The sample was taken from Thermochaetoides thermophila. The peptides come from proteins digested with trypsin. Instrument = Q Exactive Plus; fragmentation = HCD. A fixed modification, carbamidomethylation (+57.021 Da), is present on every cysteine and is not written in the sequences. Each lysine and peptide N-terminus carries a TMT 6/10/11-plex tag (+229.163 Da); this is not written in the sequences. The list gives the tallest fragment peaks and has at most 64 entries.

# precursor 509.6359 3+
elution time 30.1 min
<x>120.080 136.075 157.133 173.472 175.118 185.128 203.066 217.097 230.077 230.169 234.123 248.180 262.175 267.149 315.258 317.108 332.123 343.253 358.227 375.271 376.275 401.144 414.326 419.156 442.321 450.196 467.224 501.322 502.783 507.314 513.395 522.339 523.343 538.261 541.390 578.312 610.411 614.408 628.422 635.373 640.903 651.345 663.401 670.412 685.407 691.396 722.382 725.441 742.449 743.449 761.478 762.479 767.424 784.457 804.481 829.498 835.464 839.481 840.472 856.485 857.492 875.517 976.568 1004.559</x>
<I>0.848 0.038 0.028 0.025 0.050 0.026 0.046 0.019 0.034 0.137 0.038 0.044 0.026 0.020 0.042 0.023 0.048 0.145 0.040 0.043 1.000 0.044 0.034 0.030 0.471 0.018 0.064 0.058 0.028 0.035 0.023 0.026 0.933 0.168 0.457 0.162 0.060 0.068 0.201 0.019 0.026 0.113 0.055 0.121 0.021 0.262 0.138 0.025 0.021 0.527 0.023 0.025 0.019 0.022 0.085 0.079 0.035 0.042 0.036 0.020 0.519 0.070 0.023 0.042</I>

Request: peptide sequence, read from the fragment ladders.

Neutral mass 1525.886 Da (precursor m/z 509.6359, 3+).

y series from the C-terminal end, starting value H2O + H+ (19.018):
y1 376.275: +357.257 = K(+229.16)
y2 523.343: +147.068 = F
y3 670.412: +147.069 = F
y4 784.457: +114.045 = N
From the last y ion up to MH+: 742.44 = a gap (residues unknown)

We read the b series from the N-terminus, starting from a proton (1.007):
b1 343.253: +342.246 = L/I with the terminal +229.16
b2 442.321: +99.068 = V
b3 541.390: +99.069 = V
b4 628.422: +87.032 = S
b5 743.449: +115.027 = D
b6 857.492: +114.043 = N
b7 1004.559: +147.067 = F
From the last b ion up to MH+ less water: 504.32 = possibly F + K(+229.16) (order not shown)

The match is the peptide LVVSDNFFK. Its calculated mass is 1525.891 Da. The steps do not tell L from I, so the letters chosen there are not shown by the ladders.

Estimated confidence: 0.99
Assignments: 376.275 y1; 523.343 y2; 262.175 y2²⁺; 670.412 y3; 784.457 y4; 343.253 b1; 442.321 b2; 541.390 b3; 628.422 b4; 743.449 b5; 857.492 b6; 1004.559 b7; 767.424 y4-NH3; 610.411 b4-H2O; 725.441 b5-H2O; 839.481 b6-H2O; 840.472 b6-NH3; 315.258 a1; 414.326 a2; 513.395 a3; 829.498 a6; 976.568 a7; 203.066 SD internal; 230.077 DN internal; 317.108 SDN internal; 120.080 immonium F; 230.169 tag ion
Apparently also in the isolation window: QYGLLALAYER, charge 3, m/z 509.29; its peaks: 175.118 y1; 467.224 y3; 538.261 y4; 578.312 b3; 651.345 y5; 691.396 b4; 722.382 y6; 804.481 b5; 835.464 y7; 875.517 b6